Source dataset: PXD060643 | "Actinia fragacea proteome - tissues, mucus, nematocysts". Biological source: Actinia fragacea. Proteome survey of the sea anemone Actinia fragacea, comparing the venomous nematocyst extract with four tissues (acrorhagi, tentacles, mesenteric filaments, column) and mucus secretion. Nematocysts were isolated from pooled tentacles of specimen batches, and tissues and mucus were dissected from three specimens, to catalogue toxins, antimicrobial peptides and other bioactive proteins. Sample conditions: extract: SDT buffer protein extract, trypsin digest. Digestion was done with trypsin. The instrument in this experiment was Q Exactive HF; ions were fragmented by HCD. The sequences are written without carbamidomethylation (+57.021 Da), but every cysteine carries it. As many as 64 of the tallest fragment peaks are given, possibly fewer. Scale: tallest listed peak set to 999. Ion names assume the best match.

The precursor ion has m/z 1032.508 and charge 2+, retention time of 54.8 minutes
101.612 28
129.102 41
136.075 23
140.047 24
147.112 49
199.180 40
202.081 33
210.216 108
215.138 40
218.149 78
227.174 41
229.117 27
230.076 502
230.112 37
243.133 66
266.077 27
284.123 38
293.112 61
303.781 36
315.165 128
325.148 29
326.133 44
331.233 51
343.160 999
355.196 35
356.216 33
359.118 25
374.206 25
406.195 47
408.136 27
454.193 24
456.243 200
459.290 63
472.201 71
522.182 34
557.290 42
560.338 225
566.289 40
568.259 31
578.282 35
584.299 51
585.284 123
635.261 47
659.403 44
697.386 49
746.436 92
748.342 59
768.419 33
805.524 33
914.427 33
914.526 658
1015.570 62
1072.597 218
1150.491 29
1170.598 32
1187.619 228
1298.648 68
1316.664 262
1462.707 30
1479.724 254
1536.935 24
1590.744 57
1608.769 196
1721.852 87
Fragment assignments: 147.112 = y1 +K | 218.149 = y2 +A | 331.233 = y3 +L | 459.290 = y4 +Q | 560.338 = y5 +T | 659.403 = y6 +V | 746.436 = y7 +S | 914.526 = y9 +PA | 1015.570 = y10 +T | 1072.597 = y11 +G | 1187.619 = y12 +D | 1316.664 = y13 +E | 1479.724 = y14 +Y | 1608.769 = y15 +E | 1721.852 = y16 +I | 230.076 = b2 +ND | 343.160 = b3 +I | 456.243 = b4 +I | 585.284 = b5 +E | 748.342 = b6 +Y | 1150.491 = b10 | 129.102 = y1-H2O | 1170.598 = y12-NH3 | 1298.648 = y13-H2O | 1462.707 = y14-NH3 | 1590.744 = y15-H2O | 325.148 = b3-H2O | 326.133 = b3-NH3 | 568.259 = b5-NH3 | 202.081 = a2 | 315.165 = a3 | 557.290 = a5 | 199.180 = internal II-CO | 215.138 = internal IE-CO | 227.174 = internal II | 229.117 = internal DI | 230.112 = internal TQ | 243.133 = internal IE | 293.112 = internal EY | 355.196 = internal PASV | 356.216 = internal IIE | 406.195 = internal IEY | 408.136 = internal YED | 584.299 = internal PASVTQ | 136.075 = immonium Y
Proposed peptide: NDIIEYEDGTPASVTQLAK 99%
Mods: none
Calculated monoisotopic mass: 2063.0059 Da
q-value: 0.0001
Protein match: Cytochrome c1, heme protein, mitochondrial (LOC116293115, A0A6P8HN16)
Precursor neutral mass: 2063.001 Da
Cleavage: one end was not made by the enzyme